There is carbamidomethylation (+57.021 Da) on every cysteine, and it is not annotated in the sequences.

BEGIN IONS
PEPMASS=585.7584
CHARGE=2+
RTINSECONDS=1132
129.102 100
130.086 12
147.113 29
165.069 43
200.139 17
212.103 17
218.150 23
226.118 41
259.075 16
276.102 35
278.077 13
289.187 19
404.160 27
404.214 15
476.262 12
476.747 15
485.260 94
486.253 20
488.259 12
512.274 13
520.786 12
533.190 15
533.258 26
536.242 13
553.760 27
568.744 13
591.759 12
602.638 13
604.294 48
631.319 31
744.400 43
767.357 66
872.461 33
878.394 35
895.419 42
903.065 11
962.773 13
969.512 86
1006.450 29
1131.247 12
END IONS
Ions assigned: 129.102 (y1-H2O) | 767.357 (y7) | 604.294 (y6) | 895.419 (y8) | 276.102 (b2) | 878.394 (y8-NH3) | 1006.450 (y9-NH3) | 147.113 (y1) | 404.160 (b3) | 553.760 (precursor-CH4SO²⁺) | 533.258 (y5) | 218.150 (y2) | 289.187 (y3) | 212.103 (b2-CH4SO) | 200.139 (y2-H2O) | 259.075 (b2-NH3) | 404.214 (y4) | 130.086 (y1-NH3)
Ranking: {"M[+15.9949]QQYAEDAAK": 0.99}
Modifications: oxidation on M1
Precursor mass error: -0.0 ppm
Explained intensity: 51%
Backbone bonds with an ion: 8 of 9
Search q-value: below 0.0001
Precursor neutral mass: 1169.502 Da
Stretches of unproven order: M1-Q2

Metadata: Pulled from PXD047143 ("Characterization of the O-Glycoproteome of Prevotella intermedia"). The biological material was derived from Prevotella intermedia ATCC 25611 = DSM 20706. Recorded for this sample: strain: ATCC 25611. The digest was prepared with trypsin. Instrument: Orbitrap Fusion Lumos.